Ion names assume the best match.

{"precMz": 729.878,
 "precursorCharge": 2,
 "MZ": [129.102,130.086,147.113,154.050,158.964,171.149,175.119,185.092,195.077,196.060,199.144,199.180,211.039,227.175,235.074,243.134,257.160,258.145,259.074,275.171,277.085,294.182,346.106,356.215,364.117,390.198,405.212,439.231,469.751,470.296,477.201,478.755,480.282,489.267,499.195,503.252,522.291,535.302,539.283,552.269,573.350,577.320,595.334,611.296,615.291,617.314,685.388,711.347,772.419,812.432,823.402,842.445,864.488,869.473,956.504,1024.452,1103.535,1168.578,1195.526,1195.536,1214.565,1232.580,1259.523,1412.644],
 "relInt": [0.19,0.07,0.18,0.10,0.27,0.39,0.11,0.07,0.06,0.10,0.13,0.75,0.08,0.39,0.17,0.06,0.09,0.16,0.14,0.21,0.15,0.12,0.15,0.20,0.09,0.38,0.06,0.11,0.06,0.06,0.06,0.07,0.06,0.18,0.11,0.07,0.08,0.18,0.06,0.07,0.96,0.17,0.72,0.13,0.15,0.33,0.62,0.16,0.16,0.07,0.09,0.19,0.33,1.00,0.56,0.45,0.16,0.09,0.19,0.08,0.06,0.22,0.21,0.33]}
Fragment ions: 147.113 y1+, 275.171 y2+, 390.198 y3+, 489.267 y4+, 685.388 y6+, 772.419 y7+, 869.473 y8+, 956.504 y9+, 478.755 y9++, 1103.535 y10+, 552.269 y10++, 1232.580 y11+, 227.175 b2+, 356.215 b3+, 503.252 b4+, 129.102 y1-H2O+, 130.086 y1-NH3+, 257.160 y2-H2O+, 258.145 y2-NH3+, 469.751 y9-H2O++, 1168.578 y11-CH4SO+, 1214.565 y11-H2O+, 199.180 a2+, 171.149 internal VV-CO, 185.092 internal SP, 199.144 internal VV, 235.074 internal M[+15.9949]S, 243.134 internal IE, 259.074 internal EM[+15.9949]-H2O, 277.085 internal EM[+15.9949], 346.106 internal EM[+15.9949]S-H2O, 364.117 internal EM[+15.9949]S, 477.201 internal IEM[+15.9949]S, 480.282 internal PSPVV, 539.283 internal PVVDQ
Peptide candidates:
* LIEM[+15.9949]SPSPVVDQK - 99%
Chemical formula: C63H107N15O22S
Theoretical neutral mass: 1457.7436 Da
Cleavages seen: 10 of 12
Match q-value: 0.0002
Species: Nitrososphaera viennensis
Measured neutral mass: 1457.741 Da
Order taken from the database: P8-V9

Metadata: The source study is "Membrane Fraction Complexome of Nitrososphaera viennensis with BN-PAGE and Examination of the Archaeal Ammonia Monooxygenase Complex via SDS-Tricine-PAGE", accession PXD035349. The sample derives from Nitrososphaera viennensis EN76. Sample conditions: strain: EN76; material: membrane fraction; medium: freshwater medium with ammonium chloride and pyruvate; setting: continuous bioreactor culture; extract: n-dodecyl-beta-D-maltoside solubilised membrane proteins, gel bands. Digestion enzyme: trypsin. Measurements were performed with Q Exactive HF as the instrument. Fragments with a clear isotope pattern were recalculated as singly charged ions.